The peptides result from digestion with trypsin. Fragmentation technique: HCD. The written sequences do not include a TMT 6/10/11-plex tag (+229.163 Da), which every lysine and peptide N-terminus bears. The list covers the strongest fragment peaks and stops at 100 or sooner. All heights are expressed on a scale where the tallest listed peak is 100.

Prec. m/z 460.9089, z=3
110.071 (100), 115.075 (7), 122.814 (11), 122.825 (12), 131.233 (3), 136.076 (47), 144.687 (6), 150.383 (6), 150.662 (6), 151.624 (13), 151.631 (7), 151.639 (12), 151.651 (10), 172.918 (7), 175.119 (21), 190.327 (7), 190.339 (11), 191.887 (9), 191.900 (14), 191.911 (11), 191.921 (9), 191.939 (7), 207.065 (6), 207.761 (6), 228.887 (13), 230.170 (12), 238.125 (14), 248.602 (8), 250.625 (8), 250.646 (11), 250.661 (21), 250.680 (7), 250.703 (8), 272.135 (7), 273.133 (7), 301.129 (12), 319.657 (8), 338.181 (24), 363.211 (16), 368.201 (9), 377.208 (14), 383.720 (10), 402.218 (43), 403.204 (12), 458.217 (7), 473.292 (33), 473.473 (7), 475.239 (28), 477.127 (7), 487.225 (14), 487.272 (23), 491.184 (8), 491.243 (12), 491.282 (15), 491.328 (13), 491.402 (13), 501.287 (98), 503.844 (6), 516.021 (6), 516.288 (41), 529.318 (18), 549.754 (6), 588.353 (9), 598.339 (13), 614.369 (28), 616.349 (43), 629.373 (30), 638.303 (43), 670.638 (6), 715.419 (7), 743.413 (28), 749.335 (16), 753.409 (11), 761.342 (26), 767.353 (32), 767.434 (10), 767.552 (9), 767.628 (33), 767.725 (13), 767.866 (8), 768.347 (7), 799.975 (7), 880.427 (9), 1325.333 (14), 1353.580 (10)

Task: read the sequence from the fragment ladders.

Precursor m/z = 460.9089, charge = 3+, neutral mass = 1379.705 Da.

y series, C-terminal end first, starting from the mass of water plus a proton (19.018):
y1 175.119: +156.101 = R
y2 338.181: +163.062 = Y
y3 475.239: +137.058 = H
y4 638.303: +163.064 = Y
y5 767.353: +129.050 = E
y6 880.427: +113.074 = L/I
MH+ exceeds the last y ion by 500.29, corresponding to a gap consistent with D + R, after taking off the terminal +229.16

Beginning at a proton (1.007), read the b ions from the N-terminus:
b2 402.218: +401.211 = a gap consistent with D + G, after taking off the terminal +229.16
b3 501.287: +99.069 = V
b4 614.369: +113.082 = L/I
b5 743.413: +129.044 = E

So far the sequence reads {401.211}VLEYHYR, with masses in place of the unread parts. L = Leu or Ile.

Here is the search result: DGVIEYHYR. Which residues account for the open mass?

Gap 401.211 -> [TMT6plex]-DG (401.211)
The whole peptide comes to 1379.704 Da, against 1379.705 measured.

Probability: 99%
Matched peaks:
m/z 110.071: Imm-H
m/z 136.076: Imm-Y
m/z 175.119: y1
m/z 230.170: cleaved tag
m/z 238.125: y3 2+
m/z 273.133: YH-CO internal
m/z 301.129: YH internal
m/z 319.657: y4 2+
m/z 338.181: y2
m/z 402.218: b2
m/z 458.217: y3-NH3
m/z 473.292: a3
m/z 475.239: y3
m/z 501.287: b3
m/z 614.369: b4
m/z 638.303: y4
m/z 715.419: a5
m/z 743.413: b5
m/z 749.335: y5-H2O
m/z 767.353: y5
m/z 880.427: y6